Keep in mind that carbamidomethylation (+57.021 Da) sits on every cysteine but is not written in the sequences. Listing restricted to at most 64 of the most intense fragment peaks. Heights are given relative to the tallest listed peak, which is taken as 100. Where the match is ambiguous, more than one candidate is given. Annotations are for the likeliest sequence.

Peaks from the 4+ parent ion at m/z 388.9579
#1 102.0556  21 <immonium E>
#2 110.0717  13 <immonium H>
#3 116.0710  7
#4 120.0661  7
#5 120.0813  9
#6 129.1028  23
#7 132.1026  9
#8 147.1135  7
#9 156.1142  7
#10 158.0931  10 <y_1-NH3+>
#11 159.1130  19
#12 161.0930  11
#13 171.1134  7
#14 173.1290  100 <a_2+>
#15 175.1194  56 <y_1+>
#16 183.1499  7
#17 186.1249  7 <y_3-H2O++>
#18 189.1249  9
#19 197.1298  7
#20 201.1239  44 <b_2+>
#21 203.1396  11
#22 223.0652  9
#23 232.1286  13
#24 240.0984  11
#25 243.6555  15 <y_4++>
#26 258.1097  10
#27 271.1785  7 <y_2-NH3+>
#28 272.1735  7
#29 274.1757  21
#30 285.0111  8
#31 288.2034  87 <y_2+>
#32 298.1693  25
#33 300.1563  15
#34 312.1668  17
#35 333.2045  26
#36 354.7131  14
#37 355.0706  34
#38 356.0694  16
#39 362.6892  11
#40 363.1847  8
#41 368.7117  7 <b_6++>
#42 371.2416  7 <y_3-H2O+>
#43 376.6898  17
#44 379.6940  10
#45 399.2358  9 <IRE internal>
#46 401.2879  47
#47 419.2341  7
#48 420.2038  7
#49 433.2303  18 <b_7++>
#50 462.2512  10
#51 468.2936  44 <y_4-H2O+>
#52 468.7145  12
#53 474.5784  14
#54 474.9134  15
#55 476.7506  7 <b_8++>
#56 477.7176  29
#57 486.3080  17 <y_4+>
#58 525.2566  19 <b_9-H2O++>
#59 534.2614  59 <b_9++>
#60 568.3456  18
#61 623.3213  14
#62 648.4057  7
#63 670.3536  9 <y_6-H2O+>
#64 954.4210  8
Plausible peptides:
* LSIREHESDPTLR (99%)
Mods: none
Molecular formula: C65H109N21O23
Calculated monoisotopic mass: 1551.8005 Da
Precursor mass error: +1.3 ppm
Matched intensity: 48%
Bond coverage: 7 of 12
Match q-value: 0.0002
Source protein: C3H1-type domain-containing protein (AXG93_1998s1290, A0A176VLQ4)
Species: Marchantia polymorpha
Neutral mass: 1551.802 Da

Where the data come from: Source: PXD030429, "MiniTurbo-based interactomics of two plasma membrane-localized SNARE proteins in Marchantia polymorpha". The sample was obtained from Marchantia polymorpha. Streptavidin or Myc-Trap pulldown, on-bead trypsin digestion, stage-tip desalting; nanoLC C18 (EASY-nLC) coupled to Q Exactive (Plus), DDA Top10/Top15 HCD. Cleaved with trypsin. The instrument in this experiment was Q Exactive; ions were fragmented by HCD.